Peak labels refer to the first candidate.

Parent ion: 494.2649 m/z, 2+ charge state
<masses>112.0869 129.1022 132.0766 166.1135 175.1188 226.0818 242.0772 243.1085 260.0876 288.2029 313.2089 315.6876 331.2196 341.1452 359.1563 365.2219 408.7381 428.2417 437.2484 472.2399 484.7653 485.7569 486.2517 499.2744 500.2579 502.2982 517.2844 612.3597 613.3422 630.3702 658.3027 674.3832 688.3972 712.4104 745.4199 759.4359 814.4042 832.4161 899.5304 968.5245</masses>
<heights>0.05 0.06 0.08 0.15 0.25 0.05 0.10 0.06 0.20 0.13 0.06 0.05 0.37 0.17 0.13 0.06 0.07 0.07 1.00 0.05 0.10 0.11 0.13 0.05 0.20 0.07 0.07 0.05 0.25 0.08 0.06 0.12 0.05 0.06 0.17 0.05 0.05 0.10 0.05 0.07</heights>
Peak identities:
175.12	y1
288.20	y2
674.38	y6
745.42	y7
243.11	b2
428.24	y8-H2O++
226.08	b2-NH3
112.09	immonium R-NH3
Rank 1: NQAGTLDLR [99%]
Modifications: none
Bonds covered: 4 of 8
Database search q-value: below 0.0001

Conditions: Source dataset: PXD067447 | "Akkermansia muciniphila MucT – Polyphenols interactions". Sample source (organism): Akkermansia muciniphila ATCC BAA-835. Sample conditions: strain: MucT (ATCC BAA-835); material: cells; medium: basal medium; treatment: vehicle control; time: 12 h. Digestion enzyme: trypsin. Precursors were fragmented using HCD; instrument: Orbitrap Exploris 480.